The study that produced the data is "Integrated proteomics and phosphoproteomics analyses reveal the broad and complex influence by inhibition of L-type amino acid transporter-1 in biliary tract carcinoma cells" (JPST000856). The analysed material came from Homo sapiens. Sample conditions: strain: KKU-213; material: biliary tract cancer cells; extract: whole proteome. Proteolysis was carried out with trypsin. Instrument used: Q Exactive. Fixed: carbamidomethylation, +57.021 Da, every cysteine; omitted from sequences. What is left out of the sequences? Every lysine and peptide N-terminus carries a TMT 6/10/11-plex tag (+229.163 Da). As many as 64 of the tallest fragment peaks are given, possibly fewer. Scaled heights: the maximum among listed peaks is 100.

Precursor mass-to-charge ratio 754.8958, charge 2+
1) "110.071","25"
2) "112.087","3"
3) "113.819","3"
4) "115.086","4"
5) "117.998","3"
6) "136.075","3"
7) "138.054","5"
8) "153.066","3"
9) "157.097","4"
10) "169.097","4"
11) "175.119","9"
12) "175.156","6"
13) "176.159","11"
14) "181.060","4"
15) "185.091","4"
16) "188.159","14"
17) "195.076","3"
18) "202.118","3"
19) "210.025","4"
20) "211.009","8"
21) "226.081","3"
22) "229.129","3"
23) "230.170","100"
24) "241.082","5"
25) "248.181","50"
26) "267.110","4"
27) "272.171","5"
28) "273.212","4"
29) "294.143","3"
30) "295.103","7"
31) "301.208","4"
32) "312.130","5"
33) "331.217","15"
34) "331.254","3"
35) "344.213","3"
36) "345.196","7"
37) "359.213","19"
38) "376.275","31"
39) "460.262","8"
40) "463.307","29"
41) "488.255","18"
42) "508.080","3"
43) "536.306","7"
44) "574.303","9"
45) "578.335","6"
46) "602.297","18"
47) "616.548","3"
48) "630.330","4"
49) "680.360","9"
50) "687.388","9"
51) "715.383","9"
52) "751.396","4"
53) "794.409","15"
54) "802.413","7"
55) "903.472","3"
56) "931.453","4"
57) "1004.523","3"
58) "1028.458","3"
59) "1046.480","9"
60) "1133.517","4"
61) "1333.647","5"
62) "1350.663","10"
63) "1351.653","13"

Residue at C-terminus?
Lysine, symbol K.

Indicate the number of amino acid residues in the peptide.
The peptide is 9 residues long.

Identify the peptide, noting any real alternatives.
EENLSEDSK, probability 99%

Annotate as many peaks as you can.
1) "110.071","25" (?)
2) "112.087","3" (?)
3) "113.819","3" (?)
4) "115.086","4" (?)
5) "117.998","3" (?)
6) "136.075","3" (?)
7) "138.054","5" (?)
8) "153.066","3" (?)
9) "157.097","4" (?)
10) "169.097","4" (?)
11) "175.119","9" (?)
12) "175.156","6" (?)
13) "176.159","11" (?)
14) "181.060","4" (?)
15) "185.091","4" (?)
16) "188.159","14" (?)
17) "195.076","3" (?)
18) "202.118","3" (?)
19) "210.025","4" (?)
20) "211.009","8" (?)
21) "226.081","3" (?)
22) "229.129","3" (?)
23) "230.170","100" (intact tag)
24) "241.082","5" (?)
25) "248.181","50" (?)
26) "267.110","4" (?)
27) "272.171","5" (?)
28) "273.212","4" (?)
29) "294.143","3" (?)
30) "295.103","7" (?)
31) "301.208","4" (?)
32) "312.130","5" (?)
33) "331.217","15" (a1)
34) "331.254","3" (?)
35) "344.213","3" (?)
36) "345.196","7" (?)
37) "359.213","19" (b1)
38) "376.275","31" (y1)
39) "460.262","8" (a2)
40) "463.307","29" (y2)
41) "488.255","18" (b2)
42) "508.080","3" (?)
43) "536.306","7" (?)
44) "574.303","9" (a3)
45) "578.335","6" (y3)
46) "602.297","18" (b3)
47) "616.548","3" (?)
48) "630.330","4" (?)
49) "680.360","9" (?)
50) "687.388","9" (a4)
51) "715.383","9" (b4)
52) "751.396","4" (?)
53) "794.409","15" (y5)
54) "802.413","7" (b5)
55) "903.472","3" (?)
56) "931.453","4" (b6)
57) "1004.523","3" (?)
58) "1028.458","3" (?)
59) "1046.480","9" (b7)
60) "1133.517","4" (b8)
61) "1333.647","5" (?)
62) "1350.663","10" (?)
63) "1351.653","13" (?)

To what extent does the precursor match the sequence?
m/z calculated: 754.8959. Resulting error: -0.1 ppm.

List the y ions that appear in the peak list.
y1, y2, y3 and y5.

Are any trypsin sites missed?
The peptide contains none.